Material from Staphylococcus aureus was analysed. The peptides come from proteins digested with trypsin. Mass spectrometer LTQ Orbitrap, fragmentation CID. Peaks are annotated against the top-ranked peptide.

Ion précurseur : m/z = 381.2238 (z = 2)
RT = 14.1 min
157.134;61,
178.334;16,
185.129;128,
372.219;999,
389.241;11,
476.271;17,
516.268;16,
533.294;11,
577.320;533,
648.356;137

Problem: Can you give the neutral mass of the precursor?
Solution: 760.433 Da, from (m/z − 1.00728) × 2.

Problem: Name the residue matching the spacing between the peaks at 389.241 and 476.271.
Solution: The step is 87.030; serine (S) has residue mass 87.032 and matches it.

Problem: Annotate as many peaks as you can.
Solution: 389.241 (y(3) +LEK); 476.271 (y(4) +S); 577.320 (y(5) +T); 648.356 (y(6) +A); 185.129 (b(2) +IA); 157.134 (a(2)); 372.219 (precursor-H2O++)

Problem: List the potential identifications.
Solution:
#1 IATSLEK [0.99]

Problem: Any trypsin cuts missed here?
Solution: There are none.